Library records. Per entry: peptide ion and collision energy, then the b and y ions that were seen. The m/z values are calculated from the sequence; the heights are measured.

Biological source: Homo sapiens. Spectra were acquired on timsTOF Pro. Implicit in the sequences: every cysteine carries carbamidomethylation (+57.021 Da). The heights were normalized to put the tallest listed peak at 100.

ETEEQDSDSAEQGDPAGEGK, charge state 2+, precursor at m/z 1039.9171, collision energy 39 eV
360.140, 91.4 <b3>
558.288, 90.5 <y6>
617.241, 100.0 <b5>
858.395, 48.8 <y9>
934.327, 20.5 <b8>
987.438, 52.7 <y10>
1349.498, 16.5 <b12>
1521.546, 40.9 <b14>

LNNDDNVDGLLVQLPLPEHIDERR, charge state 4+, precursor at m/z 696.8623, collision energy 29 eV
331.220, 20.8 <y2>
342.177, 26.3 <b3>
457.204, 27.4 <b4>
460.263, 19.0 <y3>
526.268, 32.5 <y8 2+>
572.231, 12.4 <b5>
575.290, 16.1 <y4>
582.810, 41.6 <y9 2+>
631.336, 100.0 <y10 2+>
686.274, 33.2 <b6>
687.878, 20.1 <y11 2+>
688.374, 30.3 <y5>
751.907, 63.9 <y12 2+>
785.342, 23.4 <b7>
801.442, 27.7 <y13 2+>
857.984, 16.4 <y14 2+>
943.036, 24.5 <y16 2+>
957.391, 46.0 <b9>
1000.550, 21.5 <y17 2+>
1051.528, 7.7 <y8>
1070.475, 21.9 <b10>
1164.612, 15.3 <y9>
1183.559, 21.9 <b11>
1282.627, 40.9 <b12>

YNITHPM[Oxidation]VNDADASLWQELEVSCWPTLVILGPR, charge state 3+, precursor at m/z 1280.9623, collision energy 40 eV
329.193, 53.1 <y3>
442.277, 37.2 <y4>
555.361, 100.0 <y5>
654.430, 70.8 <y6>
767.514, 51.3 <y7>
965.614, 21.2 <y9>
1051.468, 19.5 <b18 2+>
1222.065, 65.5 <b21 2+>
1626.867, 20.3 <y14>

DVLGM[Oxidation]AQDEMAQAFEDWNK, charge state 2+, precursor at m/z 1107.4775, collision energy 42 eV
385.208, 34.1 <b4>
447.235, 11.6 <y3>
532.244, 40.6 <b5>
562.262, 40.2 <y4>
603.281, 79.5 <b6>
691.305, 29.3 <y5>
731.339, 42.6 <b7>
838.373, 80.3 <y6>
909.410, 28.5 <y7>
975.409, 30.1 <b9>
1037.469, 47.8 <y8>
1108.506, 100.0 <y9>
1177.486, 19.3 <b11>
1305.545, 35.4 <b12>

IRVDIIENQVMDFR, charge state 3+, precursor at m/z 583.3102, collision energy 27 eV
322.187, 50.9 <y2>
437.214, 32.3 <y3>
484.288, 100.0 <b4>
541.304, 8.6 <b9 2+>
568.255, 35.1 <y4>
597.372, 43.7 <b5>
656.358, 22.9 <b11 2+>
667.323, 45.5 <y5>
710.456, 21.5 <b6>
795.382, 29.8 <y6>
839.499, 15.1 <b7>
909.425, 3.2 <y7>
1038.467, 8.6 <y8>

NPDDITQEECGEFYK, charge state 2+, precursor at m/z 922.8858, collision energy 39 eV
310.176, 83.6 <y2>
442.157, 76.4 <b4>
457.245, 73.6 <y3>
555.241, 16.4 <b5>
643.309, 100.0 <y5>
656.289, 44.3 <b6>
784.347, 49.3 <b7>
1259.484, 37.9 <b11>

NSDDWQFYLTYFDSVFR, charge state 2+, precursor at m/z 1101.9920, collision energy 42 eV
322.187, 26.0 <y2>
432.136, 100.0 <b4>
618.215, 33.9 <b5>
770.383, 63.0 <y6>
893.342, 43.3 <b7>
933.446, 46.5 <y7>
1034.494, 68.5 <y8>
1056.406, 38.6 <b8>
1147.578, 74.8 <y9>

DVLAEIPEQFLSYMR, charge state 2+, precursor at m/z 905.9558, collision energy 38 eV
328.187, 100.0 <b3>
399.224, 81.2 <b4>
528.266, 64.9 <b5>
556.255, 50.4 <y4>
641.350, 71.8 <b6>
1073.508, 35.9 <y8>
1170.561, 42.7 <y9>
1283.645, 81.2 <y10>

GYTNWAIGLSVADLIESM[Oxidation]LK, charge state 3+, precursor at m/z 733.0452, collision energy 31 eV
312.157, 27.8 <y5 2+>
322.140, 100.0 <b3>
407.232, 37.5 <y3>
425.241, 51.7 <y7 2+>
436.183, 37.5 <b4>
494.264, 47.7 <y4>
567.807, 77.3 <y10 2+>
611.323, 44.9 <y11 2+>
622.262, 35.2 <b5>
623.307, 64.2 <y5>
693.299, 75.6 <b6>
736.391, 80.1 <y6>
752.918, 28.4 <y14 2+>
806.383, 16.5 <b7>
849.475, 65.9 <y7>
863.405, 43.8 <b8>
964.502, 43.8 <y8>
976.489, 15.9 <b9>
1035.539, 47.7 <y9>
1063.521, 38.1 <b10>
1134.608, 43.2 <y10>
1221.640, 33.0 <y11>
1348.653, 38.6 <b13>